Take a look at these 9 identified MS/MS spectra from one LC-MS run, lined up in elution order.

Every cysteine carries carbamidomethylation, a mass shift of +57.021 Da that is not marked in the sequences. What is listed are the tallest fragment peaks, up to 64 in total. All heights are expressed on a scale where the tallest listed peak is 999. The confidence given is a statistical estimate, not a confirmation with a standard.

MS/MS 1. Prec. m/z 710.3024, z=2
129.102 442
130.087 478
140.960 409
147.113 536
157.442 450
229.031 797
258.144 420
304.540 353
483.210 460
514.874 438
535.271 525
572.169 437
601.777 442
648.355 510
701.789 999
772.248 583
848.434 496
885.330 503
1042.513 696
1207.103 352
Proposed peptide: CGCGHEALTGTEK
Confidence: 0.99
Peak annotations: 701.789 = prec-NH3²⁺, 1042.513 = y10, 772.248 = b7, 147.113 = y1, 535.271 = y5, 648.355 = y6, 885.330 = b8, 848.434 = y8, 130.087 = y1-NH3, 129.102 = y1-H2O, 601.777 = y11²⁺, 572.169 = b5, 258.144 = y2-H2O

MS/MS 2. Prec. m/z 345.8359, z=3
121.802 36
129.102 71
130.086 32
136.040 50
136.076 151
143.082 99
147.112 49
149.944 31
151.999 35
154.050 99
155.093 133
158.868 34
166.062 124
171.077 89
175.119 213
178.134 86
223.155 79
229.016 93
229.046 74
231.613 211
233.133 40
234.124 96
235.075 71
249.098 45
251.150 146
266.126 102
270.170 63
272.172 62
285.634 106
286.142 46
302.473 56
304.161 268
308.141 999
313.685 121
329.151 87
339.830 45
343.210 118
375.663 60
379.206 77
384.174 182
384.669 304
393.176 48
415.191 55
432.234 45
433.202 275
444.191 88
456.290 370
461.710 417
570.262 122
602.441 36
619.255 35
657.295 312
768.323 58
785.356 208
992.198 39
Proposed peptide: LHQSHEER
Confidence: 0.99
Peak annotations: 308.141 = y7³⁺, 461.710 = y7²⁺, 657.295 = y5, 384.669 = y6-NH3²⁺, 433.202 = y3, 304.161 = y2, 175.119 = y1, 785.356 = y6, 384.174 = y6-H2O²⁺, 251.150 = b2, 570.262 = y4, 285.634 = y4²⁺, 266.126 = internal-HQ, 329.151 = y5²⁺, 223.155 = a2, 379.206 = b3, 768.323 = y6-NH3, 415.191 = y3-H2O, 393.176 = y6²⁺, 339.830 = prec-H2O³⁺

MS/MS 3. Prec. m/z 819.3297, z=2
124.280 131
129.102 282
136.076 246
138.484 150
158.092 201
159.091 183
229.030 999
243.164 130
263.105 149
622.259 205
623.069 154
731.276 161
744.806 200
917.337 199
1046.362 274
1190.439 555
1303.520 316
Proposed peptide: KPDCDDWESGLNAM
Confidence: 0.90
Peak annotations: 1190.439 = b10, 1303.520 = b11, 744.806 = b13²⁺, 917.337 = b7, 159.091 = imm. W

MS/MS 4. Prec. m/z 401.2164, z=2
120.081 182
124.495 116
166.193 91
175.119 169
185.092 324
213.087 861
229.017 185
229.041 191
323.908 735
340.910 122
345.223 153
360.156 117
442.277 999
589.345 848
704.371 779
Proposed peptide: PDFPVAR
Confidence: 0.99
Peak annotations: 442.277 = y4, 213.087 = b2, 589.345 = y5, 704.371 = y6, 185.092 = a2, 120.081 = imm. F, 175.119 = y1, 345.223 = y3, 360.156 = b3

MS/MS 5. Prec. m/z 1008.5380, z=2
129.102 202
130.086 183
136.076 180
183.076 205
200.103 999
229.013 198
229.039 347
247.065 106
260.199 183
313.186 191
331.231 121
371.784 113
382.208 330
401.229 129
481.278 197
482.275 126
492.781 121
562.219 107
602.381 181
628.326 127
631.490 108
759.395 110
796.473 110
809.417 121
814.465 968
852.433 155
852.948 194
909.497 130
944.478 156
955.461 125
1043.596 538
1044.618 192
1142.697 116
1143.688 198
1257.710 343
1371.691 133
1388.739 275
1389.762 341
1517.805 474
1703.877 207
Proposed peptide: AQISVEMDVTKPDLSAALK
Confidence: 0.99
Peak annotations: 200.103 = b2, 814.465 = y8, 1043.596 = y10, 1517.805 = y14, 1257.710 = y12, 382.208 = b4-H2O, 1388.739 = y13, 1703.877 = y16, 183.076 = b2-NH3, 129.102 = y1-H2O, 481.278 = b5-H2O, 313.186 = b3, 130.086 = y1-NH3, 260.199 = y2, 602.381 = y6, 852.433 = y16²⁺, 628.326 = b6, 955.461 = b9-H2O, 331.231 = y3, 1142.697 = y11, 759.395 = y14²⁺

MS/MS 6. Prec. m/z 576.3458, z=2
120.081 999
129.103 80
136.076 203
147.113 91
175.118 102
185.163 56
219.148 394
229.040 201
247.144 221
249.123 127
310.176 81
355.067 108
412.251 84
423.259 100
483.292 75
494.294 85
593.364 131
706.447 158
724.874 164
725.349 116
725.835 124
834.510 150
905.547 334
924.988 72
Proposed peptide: VFAQLVAIYK
Confidence: 0.99
Peak annotations: 120.081 = imm. F, 219.148 = a2, 905.547 = y8, 247.144 = b2, 136.076 = imm. Y, 706.447 = y6, 834.510 = y7, 593.364 = y5, 423.259 = y3, 147.113 = y1, 494.294 = y4, 310.176 = y2, 129.103 = y1-H2O

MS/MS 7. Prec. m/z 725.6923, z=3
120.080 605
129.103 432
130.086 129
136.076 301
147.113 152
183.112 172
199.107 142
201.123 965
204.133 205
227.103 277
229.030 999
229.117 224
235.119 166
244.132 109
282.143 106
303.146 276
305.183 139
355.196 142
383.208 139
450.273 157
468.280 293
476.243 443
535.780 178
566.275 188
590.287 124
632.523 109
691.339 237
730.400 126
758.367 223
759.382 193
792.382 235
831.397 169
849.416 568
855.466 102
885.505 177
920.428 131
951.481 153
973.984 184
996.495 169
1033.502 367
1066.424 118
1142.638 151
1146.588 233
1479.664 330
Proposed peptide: EVPEKLPEAADFGTTSSLHF
Confidence: 0.90
Peak annotations: 201.123 = a2, 120.080 = imm. F, 849.416 = y8, 1479.664 = y14, 468.280 = internal-PEKL, 303.146 = y2, 691.339 = y6, 792.382 = y7, 229.117 = b2, 566.275 = b5-NH3, 973.984 = y18²⁺, 996.495 = y9, 831.397 = y8-H2O, 355.196 = internal-PEK, 590.287 = y5

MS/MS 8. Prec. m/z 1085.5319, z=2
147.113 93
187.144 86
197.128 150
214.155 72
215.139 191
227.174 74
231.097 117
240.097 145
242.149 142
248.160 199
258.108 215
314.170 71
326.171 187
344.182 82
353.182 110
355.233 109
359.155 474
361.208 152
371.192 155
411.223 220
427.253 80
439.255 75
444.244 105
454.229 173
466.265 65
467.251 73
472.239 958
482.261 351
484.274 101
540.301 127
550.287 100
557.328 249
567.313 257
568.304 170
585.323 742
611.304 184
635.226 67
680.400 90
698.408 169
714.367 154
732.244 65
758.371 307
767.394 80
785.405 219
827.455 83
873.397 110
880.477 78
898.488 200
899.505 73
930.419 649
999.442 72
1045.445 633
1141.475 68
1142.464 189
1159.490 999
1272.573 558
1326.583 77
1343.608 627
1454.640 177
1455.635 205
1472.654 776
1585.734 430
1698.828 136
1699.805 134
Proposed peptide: ITEQLIEAINN[Deamidated]GDFEAYTK
Confidence: 0.99
Peak annotations: 1159.490 = y10, 472.239 = b4, 1472.654 = y13, 585.323 = b5, 930.419 = y8, 1045.445 = y9, 1343.608 = y12, 1272.573 = y11, 359.155 = internal-TEQ, 1585.734 = y14, 482.261 = y4, 758.371 = y6, 567.313 = b5-H2O, 557.328 = a5, 411.223 = y3, 258.108 = internal-EQ, 1455.635 = y13-NH3, 898.488 = b8, 248.160 = y2, 215.139 = b2, 1142.464 = y10-NH3, 326.171 = b3-H2O, 611.304 = y5, 1454.640 = y13-H2O, 454.229 = b4-H2O, 698.408 = b6, 371.192 = internal-EQL, 197.128 = b2-H2O, 240.097 = internal-EQ-H2O, 242.149 = internal-QL, 1698.828 = y15, 231.097 = internal-TE, 873.397 = y7, 353.182 = internal-EQL-H2O, 355.233 = internal-QLI, 444.244 = a4, 484.274 = internal-EQLI, 147.113 = y1, 680.400 = b6-H2O, 187.144 = a2, 827.455 = b7, 344.182 = b3, 427.253 = internal-LIEA, 880.477 = b8-H2O, 1326.583 = y12-NH3, 227.174 = internal-LI, 214.155 = internal-QL-CO, 314.170 = internal-IEA, 1141.475 = y10-H2O

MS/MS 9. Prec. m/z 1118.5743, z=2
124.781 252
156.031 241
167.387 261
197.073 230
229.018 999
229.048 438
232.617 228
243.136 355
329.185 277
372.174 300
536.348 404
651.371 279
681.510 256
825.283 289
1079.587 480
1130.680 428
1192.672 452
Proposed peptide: ELEAVCQDVLSLLDN[Deamidated]YLIK
Confidence: 0.90
Peak annotations: 1079.587 = y9, 1192.672 = y10, 536.348 = y4, 243.136 = b2, 372.174 = b3, 651.371 = y5

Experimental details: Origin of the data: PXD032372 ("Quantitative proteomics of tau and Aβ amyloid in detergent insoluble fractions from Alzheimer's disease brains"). The sample was taken from Homo sapiens. The sample: material: frontal cortex; clinical group: Alzheimer's disease. Digestion was done with trypsin. Note that the data were acquired on Orbitrap Eclipse with HCD fragmentation.